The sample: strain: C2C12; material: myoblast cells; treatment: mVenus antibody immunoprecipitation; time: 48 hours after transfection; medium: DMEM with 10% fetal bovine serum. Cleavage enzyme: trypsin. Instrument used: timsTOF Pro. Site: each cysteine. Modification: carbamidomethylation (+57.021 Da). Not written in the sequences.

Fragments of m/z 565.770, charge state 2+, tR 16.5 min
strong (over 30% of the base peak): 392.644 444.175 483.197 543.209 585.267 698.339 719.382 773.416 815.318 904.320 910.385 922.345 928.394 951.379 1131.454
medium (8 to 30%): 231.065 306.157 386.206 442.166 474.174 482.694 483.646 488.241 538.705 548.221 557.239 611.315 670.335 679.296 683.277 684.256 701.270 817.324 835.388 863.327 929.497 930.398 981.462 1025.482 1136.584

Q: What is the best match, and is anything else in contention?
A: {"DDPSQSANLLA": "almost certain, 98%"}

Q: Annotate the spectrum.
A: 928.394 (b9+); 815.318 (b8+); 585.267 (internal PSQSAN); 910.385 (b9-H2O+); 543.209 (b5+); 684.256 (b7-NH3+); 231.065 (b2+); 386.206 (internal SANL); 701.270 (b7+)

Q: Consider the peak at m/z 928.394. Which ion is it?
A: m/z: 928.394 | Ion: b9+ | Description: the first 9 residues (DDPSQSANL), charge 1+